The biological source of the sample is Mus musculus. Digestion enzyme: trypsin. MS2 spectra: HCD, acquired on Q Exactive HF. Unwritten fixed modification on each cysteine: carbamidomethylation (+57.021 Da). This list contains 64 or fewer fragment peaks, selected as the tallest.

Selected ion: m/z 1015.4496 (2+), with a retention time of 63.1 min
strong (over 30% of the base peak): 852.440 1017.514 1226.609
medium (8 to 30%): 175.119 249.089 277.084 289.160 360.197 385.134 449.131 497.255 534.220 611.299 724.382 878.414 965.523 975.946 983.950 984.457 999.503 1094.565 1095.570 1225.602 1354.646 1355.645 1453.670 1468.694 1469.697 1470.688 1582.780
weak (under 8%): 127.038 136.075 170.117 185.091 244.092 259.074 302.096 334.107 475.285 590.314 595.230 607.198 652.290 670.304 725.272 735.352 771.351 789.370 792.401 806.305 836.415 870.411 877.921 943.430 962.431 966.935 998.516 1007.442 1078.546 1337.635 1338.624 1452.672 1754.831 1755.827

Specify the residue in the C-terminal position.
Arginine (R)

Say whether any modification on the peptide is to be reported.
Yes. On the peptide: oxidation on M1.

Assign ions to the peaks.
175.119 is y1 | 289.160 is y2 | 360.197 is y3 | 497.255 is y4 | 611.299 is y5 | 724.382 is y6 | 852.440 is y7 | 965.523 is y8 | 1094.565 is y9 | 1225.602 is y10 | 1354.646 is y11 | 1468.694 is y12 | 277.084 is b2 | 334.107 is b3 | 449.131 is b4 | 259.074 is b2-18 | 385.134 is b4-64 | 249.089 is a2 | 302.096 is int(EGD)

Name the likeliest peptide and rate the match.
M(ox)EGDLNEMEIQLNHANR
Probability: 99%